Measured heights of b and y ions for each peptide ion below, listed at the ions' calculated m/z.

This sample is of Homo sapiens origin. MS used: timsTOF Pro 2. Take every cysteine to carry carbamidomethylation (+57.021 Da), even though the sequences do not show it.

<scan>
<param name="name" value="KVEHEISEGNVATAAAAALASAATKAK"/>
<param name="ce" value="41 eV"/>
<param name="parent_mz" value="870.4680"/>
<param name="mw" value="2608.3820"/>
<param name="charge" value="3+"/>
<ms2>
<Peak mz="346.245" int="28" annotation="y3"/>
<Peak mz="357.213" int="50" annotation="b3"/>
<Peak mz="447.293" int="50" annotation="y4"/>
<Peak mz="494.272" int="45" annotation="b4"/>
<Peak mz="537.319" int="87" annotation="y12++"/>
<Peak mz="562.273" int="89" annotation="b10++"/>
<Peak mz="589.367" int="43" annotation="y6"/>
<Peak mz="608.356" int="41" annotation="y14++"/>
<Peak mz="611.807" int="43" annotation="b11++"/>
<Peak mz="623.315" int="50" annotation="b5"/>
<Peak mz="647.325" int="56" annotation="b12++"/>
<Peak mz="676.399" int="42" annotation="y7"/>
<Peak mz="697.849" int="77" annotation="b13++"/>
<Peak mz="733.368" int="38" annotation="b14++"/>
<Peak mz="736.399" int="46" annotation="b6"/>
<Peak mz="747.436" int="39" annotation="y8"/>
<Peak mz="768.886" int="100" annotation="b15++"/>
<Peak mz="804.405" int="60" annotation="b16++"/>
<Peak mz="839.923" int="46" annotation="b17++"/>
<Peak mz="860.520" int="29" annotation="y9"/>
<Peak mz="875.442" int="53" annotation="b18++"/>
<Peak mz="931.557" int="58" annotation="y10"/>
<Peak mz="931.984" int="60" annotation="b19++"/>
<Peak mz="937.503" int="22" annotation="y21++"/>
<Peak mz="967.503" int="51" annotation="b20++"/>
<Peak mz="1002.594" int="45" annotation="y11"/>
<Peak mz="1073.631" int="36" annotation="y12"/>
<Peak mz="1082.056" int="50" annotation="b23++"/>
<Peak mz="1132.579" int="48" annotation="b24++"/>
<Peak mz="1144.668" int="24" annotation="y13"/>
<Peak mz="1191.617" int="36" annotation="y25++"/>
<Peak mz="1196.627" int="45" annotation="b25++"/>
<Peak mz="1215.706" int="10" annotation="y14"/>
<Peak mz="1222.606" int="24" annotation="b11"/>
<Peak mz="1232.146" int="35" annotation="b26++"/>
<Peak mz="1316.753" int="34" annotation="y15"/>
</ms2>
</scan>

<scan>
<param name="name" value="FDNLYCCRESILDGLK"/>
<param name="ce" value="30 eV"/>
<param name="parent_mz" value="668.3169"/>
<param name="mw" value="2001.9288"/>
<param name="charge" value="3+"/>
<ms2>
<Peak mz="263.103" int="24" annotation="b2"/>
<Peak mz="317.218" int="16" annotation="y3"/>
<Peak mz="377.146" int="23" annotation="b3"/>
<Peak mz="432.245" int="14" annotation="y4"/>
<Peak mz="490.230" int="17" annotation="b4"/>
<Peak mz="515.798" int="21" annotation="y9++"/>
<Peak mz="545.329" int="36" annotation="y5"/>
<Peak mz="595.814" int="33" annotation="y10++"/>
<Peak mz="629.753" int="14" annotation="b9++"/>
<Peak mz="653.293" int="27" annotation="b5"/>
<Peak mz="658.413" int="15" annotation="y6"/>
<Peak mz="673.269" int="25" annotation="b10++"/>
<Peak mz="675.829" int="28" annotation="y11++"/>
<Peak mz="729.811" int="12" annotation="b11++"/>
<Peak mz="745.445" int="9" annotation="y7"/>
<Peak mz="757.361" int="100" annotation="y12++"/>
<Peak mz="813.903" int="29" annotation="y13++"/>
<Peak mz="843.866" int="24" annotation="b13++"/>
<Peak mz="870.924" int="47" annotation="y14++"/>
<Peak mz="874.488" int="5" annotation="y8"/>
<Peak mz="928.438" int="41" annotation="y15++"/>
<Peak mz="928.919" int="32" annotation="b15++"/>
<Peak mz="1258.498" int="9" annotation="b9"/>
</ms2>
</scan>

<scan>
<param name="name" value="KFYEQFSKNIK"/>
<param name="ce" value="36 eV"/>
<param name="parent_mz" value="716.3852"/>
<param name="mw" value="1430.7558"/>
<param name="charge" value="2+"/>
<ms2>
<Peak mz="502.335" int="31" annotation="y4"/>
<Peak mz="696.335" int="43" annotation="b5"/>
<Peak mz="736.435" int="80" annotation="y6"/>
<Peak mz="843.404" int="16" annotation="b6"/>
<Peak mz="864.494" int="100" annotation="y7"/>
<Peak mz="930.436" int="24" annotation="b7"/>
<Peak mz="1058.531" int="10" annotation="b8"/>
<Peak mz="1156.600" int="52" annotation="y9"/>
<Peak mz="1285.658" int="13" annotation="b10"/>
<Peak mz="1303.668" int="60" annotation="y10"/>
</ms2>
</scan>

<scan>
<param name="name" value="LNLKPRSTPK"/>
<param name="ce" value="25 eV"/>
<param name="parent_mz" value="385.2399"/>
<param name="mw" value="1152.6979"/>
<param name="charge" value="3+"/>
<ms2>
<Peak mz="343.203" int="48" annotation="y6++"/>
<Peak mz="407.251" int="64" annotation="y7++"/>
<Peak mz="455.777" int="49" annotation="b8++"/>
<Peak mz="463.793" int="45" annotation="y8++"/>
<Peak mz="520.814" int="62" annotation="y9++"/>
<Peak mz="685.399" int="100" annotation="y6"/>
<Peak mz="813.494" int="57" annotation="y7"/>
</ms2>
</scan>